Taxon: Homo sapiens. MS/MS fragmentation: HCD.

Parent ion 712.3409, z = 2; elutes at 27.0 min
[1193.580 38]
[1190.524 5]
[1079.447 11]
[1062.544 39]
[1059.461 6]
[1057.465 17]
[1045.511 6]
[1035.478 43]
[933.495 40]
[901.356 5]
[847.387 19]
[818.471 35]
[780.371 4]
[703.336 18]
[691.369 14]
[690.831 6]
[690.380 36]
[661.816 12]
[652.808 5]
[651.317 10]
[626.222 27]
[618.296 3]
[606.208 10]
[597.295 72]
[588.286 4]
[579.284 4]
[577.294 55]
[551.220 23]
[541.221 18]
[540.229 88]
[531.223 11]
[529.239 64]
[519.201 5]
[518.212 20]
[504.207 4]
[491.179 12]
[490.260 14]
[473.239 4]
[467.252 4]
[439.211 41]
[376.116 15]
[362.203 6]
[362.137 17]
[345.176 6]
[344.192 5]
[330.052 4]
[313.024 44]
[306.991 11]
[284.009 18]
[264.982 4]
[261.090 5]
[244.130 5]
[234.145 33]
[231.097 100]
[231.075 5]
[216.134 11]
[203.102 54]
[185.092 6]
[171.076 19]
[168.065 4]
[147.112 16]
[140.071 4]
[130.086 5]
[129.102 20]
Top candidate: TEMEDKLSQQSK (99%)
Elemental formula: C57H98N16O24S
Explained intensity: 57%
Protein's organism: Homo sapiens
Neutral mass: 1422.667 Da
Order not shown by the fragments: none
Identified fragments:
129.10 y1-H2O
130.09 y1-NH3
147.11 y1
203.10 a2
216.13 y2-H2O
231.10 b2
234.15 y2
244.13 int. DK
261.09 int. EM
344.19 y3-H2O
345.18 y3-NH3
362.14 b3
362.20 y3
376.12 int. MED
467.25 y8^2
473.24 y4-NH3
490.26 y4
491.18 b4
577.29 y5
588.29 y10-H2O^2
597.30 y10^2
606.21 b5
652.81 y11-H2O^2
661.82 y11^2
690.38 y6
703.34 precursor-H2O^2
818.47 y7
847.39 b7
933.50 y8
1045.51 y9-NH3
1062.54 y9
1190.52 b10
1193.58 y10